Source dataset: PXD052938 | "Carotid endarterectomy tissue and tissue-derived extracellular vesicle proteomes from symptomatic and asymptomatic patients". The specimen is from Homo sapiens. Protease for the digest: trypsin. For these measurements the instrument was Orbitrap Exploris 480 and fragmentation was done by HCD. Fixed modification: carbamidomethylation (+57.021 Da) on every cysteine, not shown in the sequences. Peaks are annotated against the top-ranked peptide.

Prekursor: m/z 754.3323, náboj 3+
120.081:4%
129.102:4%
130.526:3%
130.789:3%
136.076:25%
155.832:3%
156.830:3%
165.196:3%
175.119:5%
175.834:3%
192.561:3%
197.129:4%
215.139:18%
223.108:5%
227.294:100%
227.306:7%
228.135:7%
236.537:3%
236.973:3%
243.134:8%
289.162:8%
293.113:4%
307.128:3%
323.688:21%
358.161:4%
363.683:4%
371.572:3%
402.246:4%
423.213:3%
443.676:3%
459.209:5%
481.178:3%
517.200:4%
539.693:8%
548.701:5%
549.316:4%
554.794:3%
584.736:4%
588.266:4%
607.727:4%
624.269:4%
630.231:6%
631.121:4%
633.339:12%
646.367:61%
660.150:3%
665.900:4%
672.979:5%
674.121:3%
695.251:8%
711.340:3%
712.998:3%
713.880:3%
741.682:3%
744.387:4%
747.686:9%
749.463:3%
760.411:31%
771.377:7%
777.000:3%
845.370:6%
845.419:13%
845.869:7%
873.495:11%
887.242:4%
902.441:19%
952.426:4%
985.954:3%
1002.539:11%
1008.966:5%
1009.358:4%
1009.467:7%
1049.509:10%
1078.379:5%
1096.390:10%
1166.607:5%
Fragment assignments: 175.119 = y1 +R, 289.162 = y2 +N, 402.246 = y3 +I, 549.316 = y4 +F, 646.367 = y5 +P, 323.688 = y5^2, 760.411 = y6 +N, 873.495 = y7 +L, 1002.539 = y8 +E, 293.113 = b2 +YE, 517.200 = b4 +SH, 1009.358 = b8, 1096.390 = b9 +S, 548.701 = b9^2, 630.231 = b10^2 +Y, 1078.379 = b9-H2O, 539.693 = b9-H2O^2, 120.081 = immonium F, 136.076 = immonium Y
Putative peptide: YESHESM[Oxidation]ESYELNPFINR
Chance of being right: 0.99
Modifications: oxidation on M7; Theoretical neutral mass: 2259.9743 Da; Bonds covered: 12 of 17; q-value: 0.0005; Protein's organism: Homo sapiens; Observed mass: 2259.975 Da; Termini: one end was not made by the enzyme